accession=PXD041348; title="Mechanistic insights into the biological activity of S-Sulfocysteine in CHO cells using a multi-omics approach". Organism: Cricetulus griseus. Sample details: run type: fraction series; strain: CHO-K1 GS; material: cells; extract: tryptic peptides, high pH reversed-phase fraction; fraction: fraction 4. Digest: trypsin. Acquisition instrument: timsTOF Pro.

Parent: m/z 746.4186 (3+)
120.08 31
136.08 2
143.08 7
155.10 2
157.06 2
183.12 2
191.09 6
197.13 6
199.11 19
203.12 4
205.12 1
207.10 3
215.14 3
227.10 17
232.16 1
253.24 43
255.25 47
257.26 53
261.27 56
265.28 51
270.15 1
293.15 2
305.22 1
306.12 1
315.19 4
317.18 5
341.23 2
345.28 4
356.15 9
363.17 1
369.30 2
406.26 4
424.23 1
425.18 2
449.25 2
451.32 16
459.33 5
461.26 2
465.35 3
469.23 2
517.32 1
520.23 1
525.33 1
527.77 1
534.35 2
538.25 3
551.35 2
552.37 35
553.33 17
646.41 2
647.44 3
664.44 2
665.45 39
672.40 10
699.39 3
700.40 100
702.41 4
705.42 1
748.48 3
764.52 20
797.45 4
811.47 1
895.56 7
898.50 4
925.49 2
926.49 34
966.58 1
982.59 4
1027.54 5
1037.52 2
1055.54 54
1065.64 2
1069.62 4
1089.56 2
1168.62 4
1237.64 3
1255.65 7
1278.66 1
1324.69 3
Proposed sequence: (+304.21)-TFFPEEISSMVLTK(+304.21)
Confidence in the match: 99%
Formula: C91[13C]14H167N17[15N]4O29S | Mass error: +1.3 ppm | Bonds covered: 13 of 13 | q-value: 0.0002
Labelled peaks: Imm-F at 120.08, internal LT-H2O at 197.13, internal PE-CO at 199.11, internal LT at 215.14, internal PE at 227.10, internal PEE at 356.15, b1 at 406.26, y1 at 451.32, internal PEEI at 469.23, a2 at 525.33, y2-H2O at 534.35, y2 at 552.37, b2 at 553.33, y3-H2O at 647.44, y3 at 665.45, a3 at 672.40, b3 at 700.40, y4 at 764.52, b4 at 797.45, y5 at 895.56, a5 at 898.50, b5 at 926.49, y6 at 982.59, a6 at 1027.54, b6-H2O at 1037.52, b6 at 1055.54, y7 at 1069.62, b7 at 1168.62, b8-H2O at 1237.64, b8 at 1255.65, b9-H2O at 1324.69